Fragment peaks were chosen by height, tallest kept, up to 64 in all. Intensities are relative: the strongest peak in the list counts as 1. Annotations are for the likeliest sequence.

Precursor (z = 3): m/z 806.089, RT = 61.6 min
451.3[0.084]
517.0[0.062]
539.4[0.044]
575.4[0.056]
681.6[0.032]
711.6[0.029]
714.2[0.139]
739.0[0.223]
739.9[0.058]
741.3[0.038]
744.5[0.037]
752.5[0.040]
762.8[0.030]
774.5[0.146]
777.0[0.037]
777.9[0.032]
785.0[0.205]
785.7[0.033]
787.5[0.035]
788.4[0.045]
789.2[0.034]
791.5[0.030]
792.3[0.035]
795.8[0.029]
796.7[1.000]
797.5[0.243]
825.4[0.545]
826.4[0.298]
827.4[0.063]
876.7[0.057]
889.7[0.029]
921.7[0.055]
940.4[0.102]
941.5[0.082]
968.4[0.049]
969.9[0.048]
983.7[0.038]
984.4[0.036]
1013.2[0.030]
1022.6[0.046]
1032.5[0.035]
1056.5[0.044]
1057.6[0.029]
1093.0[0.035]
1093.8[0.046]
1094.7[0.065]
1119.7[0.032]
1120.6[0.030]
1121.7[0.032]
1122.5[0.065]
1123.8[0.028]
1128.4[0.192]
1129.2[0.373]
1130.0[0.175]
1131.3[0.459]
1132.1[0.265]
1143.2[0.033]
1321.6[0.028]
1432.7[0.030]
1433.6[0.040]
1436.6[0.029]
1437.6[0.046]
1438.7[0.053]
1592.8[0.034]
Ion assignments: y1 at 451.3 | b6 2+ at 681.6 | b7 2+ at 739.0 | y7 2+ at 744.5 | b8 2+ at 796.7 | y4 at 825.4 | y4 13C at 826.4 | y9 2+ at 876.7 | y5 at 940.4 | b11 2+ at 983.7 | y11 2+ at 1013.2
Candidates, best first:
1) [+304.2071]-SSWTYK[+304.2071]DDPC[+45.9877]QK[+304.2071]: 99%
Formula: C88[13C]21H169N19[15N]6O31S2 | Backbone bonds with an ion: 7 of 11 | From protein: Chloride channel CLIC-like protein 1 (CLCC1, Q96S66) | Protein positions: 270-281 | Species: Homo sapiens

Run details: Origin (species): Homo sapiens. Sample details: strain: neuroblastoma cell line expressing inducible ALK-BirA*; material: cells; extract: streptavidin pull-down of biotinylated proteins. Proteolysis: trypsin. Fragmentation was carried out by CID, with Orbitrap Fusion Lumos as the instrument. Fragments were measured at unit resolution, so match them within 0.5 m/z.